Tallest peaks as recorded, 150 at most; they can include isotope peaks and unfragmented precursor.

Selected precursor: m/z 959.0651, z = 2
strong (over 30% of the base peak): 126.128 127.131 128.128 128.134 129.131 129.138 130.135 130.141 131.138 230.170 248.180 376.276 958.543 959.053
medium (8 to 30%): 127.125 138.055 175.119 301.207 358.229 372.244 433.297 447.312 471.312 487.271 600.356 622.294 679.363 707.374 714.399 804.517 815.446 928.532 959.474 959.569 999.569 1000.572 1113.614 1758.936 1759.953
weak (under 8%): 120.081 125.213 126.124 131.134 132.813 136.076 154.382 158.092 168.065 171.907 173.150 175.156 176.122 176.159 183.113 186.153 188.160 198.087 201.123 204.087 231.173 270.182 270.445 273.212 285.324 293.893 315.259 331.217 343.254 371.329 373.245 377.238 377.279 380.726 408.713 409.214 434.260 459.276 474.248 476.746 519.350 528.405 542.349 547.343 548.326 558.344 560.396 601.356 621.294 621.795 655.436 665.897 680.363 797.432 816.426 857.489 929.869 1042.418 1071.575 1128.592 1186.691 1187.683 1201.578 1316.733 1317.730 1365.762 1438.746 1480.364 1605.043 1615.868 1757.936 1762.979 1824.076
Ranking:
#1 (+229.16)-QELNTLANPFLAK(+229.16) | 0.99
Modifications: a TMT 6/10/11-plex tag on the N-terminus and a TMT 6/10/11-plex tag on K13
Precursor error: +1.0 ppm
Bond coverage: 11 of 12
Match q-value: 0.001
From protein: Alpha-hemoglobin-stabilizing protein (AHSP, Q9NZD4)
Residues: 72-84
What each peak is:
mz,ion
376.276,y1
447.312,y2
560.396,y3
804.517,y5
358.229,b1
487.271,b2
600.356,b3
714.399,b4
815.446,b5
928.532,b6
999.569,b7
1113.614,b8
797.432,b5-H2O
459.276,a2
120.081,immonium F
230.170,cleaved tag
126.124,reporter ion
126.128,reporter ion
127.125,reporter ion
127.131,reporter ion
128.128,reporter ion
128.134,reporter ion
129.131,reporter ion
129.138,reporter ion
130.135,reporter ion
130.141,reporter ion
131.134,reporter ion
131.138,reporter ion
231.173,cleaved tag 13C
377.279,y1 13C
601.356,b3 13C
1000.572,b7 13C

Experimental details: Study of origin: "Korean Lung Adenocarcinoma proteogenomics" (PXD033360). Material from Homo sapiens was analysed. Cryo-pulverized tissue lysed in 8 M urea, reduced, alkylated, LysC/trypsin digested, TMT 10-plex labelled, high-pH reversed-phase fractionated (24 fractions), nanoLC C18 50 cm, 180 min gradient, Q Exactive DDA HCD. Sample conditions: material: lung tissue; clinical group: never-smoker lung adenocarcinoma without EGFR or ALK alteration; extract: tryptic peptides, high-pH reversed-phase fraction, global proteome; fraction: 16. Peptides were produced with trypsin as the protease. How were the spectra acquired? On Q Exactive, using HCD.